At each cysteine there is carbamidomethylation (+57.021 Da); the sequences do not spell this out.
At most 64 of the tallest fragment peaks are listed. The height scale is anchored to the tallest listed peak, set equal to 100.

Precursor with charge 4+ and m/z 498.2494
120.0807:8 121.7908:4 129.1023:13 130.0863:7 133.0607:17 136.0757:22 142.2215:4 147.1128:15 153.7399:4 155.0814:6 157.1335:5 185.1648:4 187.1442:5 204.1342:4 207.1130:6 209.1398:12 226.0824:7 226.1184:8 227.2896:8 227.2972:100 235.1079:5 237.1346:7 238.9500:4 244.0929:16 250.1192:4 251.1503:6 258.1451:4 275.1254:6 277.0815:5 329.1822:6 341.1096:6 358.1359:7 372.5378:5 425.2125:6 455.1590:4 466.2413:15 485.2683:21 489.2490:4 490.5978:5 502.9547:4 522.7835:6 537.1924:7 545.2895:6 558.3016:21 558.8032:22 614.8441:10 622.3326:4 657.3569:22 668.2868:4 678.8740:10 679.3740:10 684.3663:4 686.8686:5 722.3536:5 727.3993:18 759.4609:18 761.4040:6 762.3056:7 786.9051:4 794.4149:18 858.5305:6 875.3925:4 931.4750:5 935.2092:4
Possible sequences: none found

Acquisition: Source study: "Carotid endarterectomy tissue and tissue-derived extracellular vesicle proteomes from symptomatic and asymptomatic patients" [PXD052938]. Organism: Homo sapiens. The sample was digested using trypsin. Run on Orbitrap Exploris 480, fragmented with HCD.